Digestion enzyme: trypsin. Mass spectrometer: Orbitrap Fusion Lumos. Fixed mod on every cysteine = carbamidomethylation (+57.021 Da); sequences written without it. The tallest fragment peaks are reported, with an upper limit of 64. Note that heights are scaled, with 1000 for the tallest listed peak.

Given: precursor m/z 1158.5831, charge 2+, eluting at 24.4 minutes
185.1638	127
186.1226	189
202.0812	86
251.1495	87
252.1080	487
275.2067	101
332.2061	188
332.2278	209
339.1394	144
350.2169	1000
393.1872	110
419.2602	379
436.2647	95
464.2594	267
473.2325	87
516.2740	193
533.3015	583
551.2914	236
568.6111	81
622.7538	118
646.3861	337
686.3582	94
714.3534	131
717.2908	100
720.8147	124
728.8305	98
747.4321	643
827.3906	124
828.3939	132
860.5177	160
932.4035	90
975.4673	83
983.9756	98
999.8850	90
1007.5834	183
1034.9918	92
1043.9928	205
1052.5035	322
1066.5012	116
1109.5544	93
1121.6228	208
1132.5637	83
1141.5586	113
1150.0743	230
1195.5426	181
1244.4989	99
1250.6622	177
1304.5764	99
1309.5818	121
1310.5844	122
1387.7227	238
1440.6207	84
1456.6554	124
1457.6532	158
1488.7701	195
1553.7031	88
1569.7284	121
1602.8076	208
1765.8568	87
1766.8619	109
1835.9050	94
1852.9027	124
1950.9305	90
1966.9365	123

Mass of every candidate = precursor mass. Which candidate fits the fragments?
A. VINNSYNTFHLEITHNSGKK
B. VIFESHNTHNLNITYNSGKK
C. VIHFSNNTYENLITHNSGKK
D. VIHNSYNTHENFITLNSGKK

Candidate D, VIHNSYNTHENFITLNSGKK. Match counts for b and y ions: 5 for A, 6 for B, 8 for C and 29 for D.

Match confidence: firm
What each peak is:
275.2067  y2
332.2278  y3
419.2602  y4
533.3015  y5
646.3861  y6
747.4321  y7
860.5177  y8
1007.5834  y9
1121.6228  y10
1250.6622  y11
1387.7227  y12
1488.7701  y13
1602.8076  y14
1765.8568  y15
1852.9027  y16
1966.9365  y17
983.9756  y17++
1052.5035  y18++
350.2169  b3
464.2594  b4
551.2914  b5
714.3534  b6
828.3939  b7
1066.5012  b9
1195.5426  b10
1309.5818  b11
1456.6554  b12
728.8305  b12++
1569.7284  b13
516.2740  y5-NH3
1835.9050  y16-NH3
975.4673  y17-NH3++
1043.9928  y18-NH3++
332.2061  b3-H2O
827.3906  b14-NH3++
1766.8619  b15-NH3
185.1638  a2
436.2647  a4
686.3582  a6
1150.0743  prec-NH3++
186.1226  internal GK
202.0812  internal NS
251.1495  internal IH
252.1080  internal HN
339.1394  internal HNS
1310.5844  b11 iso1
1457.6532  b12 iso1